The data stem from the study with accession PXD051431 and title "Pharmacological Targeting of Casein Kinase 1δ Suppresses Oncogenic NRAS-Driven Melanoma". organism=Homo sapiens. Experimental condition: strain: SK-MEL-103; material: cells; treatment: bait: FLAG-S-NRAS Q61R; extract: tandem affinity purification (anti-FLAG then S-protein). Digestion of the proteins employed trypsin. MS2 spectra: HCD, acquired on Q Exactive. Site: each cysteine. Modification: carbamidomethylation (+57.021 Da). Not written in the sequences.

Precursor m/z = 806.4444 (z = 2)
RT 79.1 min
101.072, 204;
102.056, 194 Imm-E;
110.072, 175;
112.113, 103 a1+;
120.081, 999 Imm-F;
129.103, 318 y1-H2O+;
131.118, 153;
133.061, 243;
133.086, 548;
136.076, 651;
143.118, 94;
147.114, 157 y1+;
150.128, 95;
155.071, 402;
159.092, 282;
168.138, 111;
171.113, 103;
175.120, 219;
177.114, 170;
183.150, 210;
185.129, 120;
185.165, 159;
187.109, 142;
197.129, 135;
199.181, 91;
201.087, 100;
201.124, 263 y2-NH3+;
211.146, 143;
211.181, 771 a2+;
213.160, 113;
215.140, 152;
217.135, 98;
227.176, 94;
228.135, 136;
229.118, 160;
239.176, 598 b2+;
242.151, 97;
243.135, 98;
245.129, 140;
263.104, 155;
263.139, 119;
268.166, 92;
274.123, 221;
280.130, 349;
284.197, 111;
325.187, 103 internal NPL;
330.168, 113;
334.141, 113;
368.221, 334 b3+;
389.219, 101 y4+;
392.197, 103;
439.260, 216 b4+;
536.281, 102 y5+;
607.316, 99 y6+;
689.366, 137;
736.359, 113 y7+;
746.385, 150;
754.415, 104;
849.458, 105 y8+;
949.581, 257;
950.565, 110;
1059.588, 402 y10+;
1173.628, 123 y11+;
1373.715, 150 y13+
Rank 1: [Delta:H(2)C(2)]-IVEANPLLEAFGNAK, 85%
Modifications: an acetaldehyde adduct on the N-terminus; Precursor mass error: +4.6 ppm; Backbone bonds with an ion: 10 of 14; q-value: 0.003; Source protein: Unconventional myosin-VI (MYO6, Q9UM54); Protein positions: 182-196; Species: Homo sapiens; Measured neutral mass: 1610.874 Da; Stretches of unproven order: I1-V2, P6-L7, G12-A14